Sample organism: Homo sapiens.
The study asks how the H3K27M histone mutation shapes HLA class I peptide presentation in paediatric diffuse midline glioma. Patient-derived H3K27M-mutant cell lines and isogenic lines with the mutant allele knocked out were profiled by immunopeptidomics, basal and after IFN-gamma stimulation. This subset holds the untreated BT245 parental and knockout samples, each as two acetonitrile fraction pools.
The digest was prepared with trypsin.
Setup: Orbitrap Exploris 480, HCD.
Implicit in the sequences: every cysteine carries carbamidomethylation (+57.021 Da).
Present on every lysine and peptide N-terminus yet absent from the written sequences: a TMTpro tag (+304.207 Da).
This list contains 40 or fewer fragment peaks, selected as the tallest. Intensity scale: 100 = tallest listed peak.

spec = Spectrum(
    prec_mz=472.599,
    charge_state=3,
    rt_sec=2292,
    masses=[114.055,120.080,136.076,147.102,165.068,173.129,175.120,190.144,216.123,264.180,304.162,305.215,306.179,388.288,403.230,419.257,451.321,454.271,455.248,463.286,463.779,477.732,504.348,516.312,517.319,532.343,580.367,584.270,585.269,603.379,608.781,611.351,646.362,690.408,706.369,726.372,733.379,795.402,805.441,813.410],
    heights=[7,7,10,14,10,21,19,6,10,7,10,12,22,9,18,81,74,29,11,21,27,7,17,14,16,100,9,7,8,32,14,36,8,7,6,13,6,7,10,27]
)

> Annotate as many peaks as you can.
451.321: y1
611.351: y2
306.179: y2^2+
726.372: y3
813.410: y4
419.257: b1
532.343: b2
603.379: b3
690.408: b4
805.441: b5
795.402: y4-H2O
504.348: a2
305.215: intact tag

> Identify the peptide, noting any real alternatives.
  NIASDCK, probability 0.99